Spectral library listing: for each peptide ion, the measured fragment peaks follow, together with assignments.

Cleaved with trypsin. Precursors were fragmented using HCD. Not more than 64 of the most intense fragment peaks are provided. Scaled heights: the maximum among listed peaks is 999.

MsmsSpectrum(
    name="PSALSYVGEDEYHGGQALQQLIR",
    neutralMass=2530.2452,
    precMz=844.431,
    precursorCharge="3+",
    peak_list=[(110.071, 122, "H immonium"), (113.823, 62), (136.075, 209, "Y immonium"), (143.118, 237), (157.097, 194, "a2"), (167.081, 256, "b2-H2O"), (171.113, 192), (175.119, 295, "y1"), (178.257, 295), (183.074, 88), (185.092, 269, "b2"), (187.143, 151), (189.088, 76), (201.123, 128, "internal LS"), (215.137, 161), (220.410, 83), (228.134, 183, "a3"), (238.118, 703, "b3-H2O"), (256.129, 826, "b3"), (272.162, 109, "internal SAL"), (286.141, 152, "internal VGE"), (309.417, 110), (341.217, 290, "a4"), (369.211, 283, "b4"), (456.246, 242, "b5"), (474.244, 117), (491.774, 99), (601.293, 130, "b6-H2O"), (610.848, 351, "y11(2+)"), (692.874, 97), (770.489, 147, "y6"), (814.917, 137), (841.529, 137, "y7"), (842.522, 166), (907.447, 554, "y16(2+)"), (937.102, 203), (956.980, 330, "y17(2+)"), (978.481, 117), (1006.564, 136), (1013.489, 245), (1026.595, 251, "y9"), (1027.617, 153), (1038.507, 325, "y18(2+)"), (1073.523, 195, "y19-NH3(2+)"), (1082.031, 483, "y19(2+)"), (1083.615, 999, "y10"), (1084.632, 630), (1085.620, 322), (1138.565, 379, "y20(2+)"), (1139.090, 147), (1150.556, 135), (1174.087, 150, "y21(2+)"), (1193.571, 124), (1194.067, 247), (1200.572, 132), (1217.606, 173, "y22(2+)"), (1218.114, 398, "y22(2+) isotope"), (1220.686, 535, "y11"), (1275.598, 141), (1326.113, 137), (1813.874, 189, "y16")]
)
Confidence: probable

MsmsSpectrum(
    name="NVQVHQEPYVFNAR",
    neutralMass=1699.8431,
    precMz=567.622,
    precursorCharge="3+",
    peak_list=[(120.080, 254, "F immonium"), (129.101, 528), (136.076, 379, "Y immonium"), (147.112, 174), (169.095, 171), (175.118, 258, "y1"), (178.258, 249), (186.122, 897, "a2"), (187.581, 173), (214.119, 208, "b2"), (221.130, 235), (226.117, 340), (249.122, 249), (306.150, 196), (360.201, 293, "y3"), (400.236, 256), (477.254, 229), (507.264, 674, "y4"), (537.279, 497), (590.324, 272), (606.331, 473, "y5"), (639.348, 291), (670.379, 219), (726.914, 284), (731.384, 283), (735.361, 323, "y12-H2O(2+)"), (735.865, 346, "y12-NH3(2+)"), (736.382, 355), (769.418, 264), (799.385, 284), (834.439, 275), (835.441, 313), (866.455, 999, "y7"), (867.447, 390), (981.491, 252), (995.498, 284, "y8"), (1038.536, 369), (1123.555, 382, "y9")]
)
Confidence: secure

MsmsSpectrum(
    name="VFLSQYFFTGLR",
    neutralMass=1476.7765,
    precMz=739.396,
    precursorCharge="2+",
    peak_list=[(101.069, 46), (120.080, 375, "F immonium"), (139.551, 66), (171.110, 87), (175.118, 135, "y1"), (178.253, 249), (201.122, 67, "internal LS"), (216.096, 89), (219.149, 707, "a2"), (233.165, 122, "internal FL-CO"), (247.144, 838, "b2"), (261.161, 101, "internal FL"), (329.182, 71, "internal LSQ"), (345.228, 94, "y3"), (360.231, 88, "b3"), (419.139, 68), (446.277, 151, "y4"), (507.752, 65, "y8-NH3(2+)"), (548.189, 121), (557.296, 91), (593.338, 248, "y5"), (606.317, 94), (608.313, 97), (832.420, 88), (903.474, 656, "y7"), (945.521, 84), (1031.538, 390, "y8"), (1032.526, 189, "b8"), (1105.592, 130), (1118.566, 999, "y9"), (1120.544, 190), (1231.637, 586, "y10")]
)
Confidence: secure